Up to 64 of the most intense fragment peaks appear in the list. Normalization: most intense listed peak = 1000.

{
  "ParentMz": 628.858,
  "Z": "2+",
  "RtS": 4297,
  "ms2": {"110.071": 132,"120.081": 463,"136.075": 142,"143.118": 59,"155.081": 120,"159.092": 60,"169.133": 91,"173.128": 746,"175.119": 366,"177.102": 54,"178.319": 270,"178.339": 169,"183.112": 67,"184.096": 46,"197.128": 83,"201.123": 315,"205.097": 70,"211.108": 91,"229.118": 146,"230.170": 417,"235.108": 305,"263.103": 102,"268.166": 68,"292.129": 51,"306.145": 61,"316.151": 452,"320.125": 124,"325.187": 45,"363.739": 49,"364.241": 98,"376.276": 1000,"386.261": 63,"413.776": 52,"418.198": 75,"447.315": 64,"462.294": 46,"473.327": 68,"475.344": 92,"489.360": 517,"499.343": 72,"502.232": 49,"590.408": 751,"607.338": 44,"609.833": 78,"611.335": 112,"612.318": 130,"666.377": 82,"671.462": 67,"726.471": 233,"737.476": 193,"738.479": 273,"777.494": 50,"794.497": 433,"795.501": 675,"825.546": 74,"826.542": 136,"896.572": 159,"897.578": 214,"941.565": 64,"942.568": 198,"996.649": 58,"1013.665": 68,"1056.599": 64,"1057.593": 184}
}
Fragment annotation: 376.276 is y1 | 489.360 is y2 | 590.408 is y3 | 737.476 is y4 | 794.497 is y5 | 941.565 is y6 | 1056.599 is y7 | 201.123 is b2 | 316.151 is b3 | 183.112 is b2-H2O | 502.232 is b5-H2O | 173.128 is a2 | 177.102 is int FG-CO | 205.097 is int FG | 229.118 is int LD | 235.108 is int DF-CO | 263.103 is int DF | 306.145 is int GFT | 320.125 is int DFG | 120.081 is immonium F | 230.170 is intact tag
Putative peptide: SLDFGFTIK(+229.16)
Confidence: secure, 99%
Molecular formula: C57[13C]4H94N11[15N]O16
Intensity explained: 55%
Bond coverage: 7 of 8
Protein: LIM domain only protein 7 (LMO7, Q8WWI1)
Position in protein: 1052-1060
Neutral mass: 1255.701 Da
Order not shown by the fragments: S1-L2

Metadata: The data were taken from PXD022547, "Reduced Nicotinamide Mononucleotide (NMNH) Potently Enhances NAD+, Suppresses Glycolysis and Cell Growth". The specimen is from Homo sapiens. The protease used was trypsin. Instrument used: Orbitrap Fusion Lumos. Fragmentation used: HCD.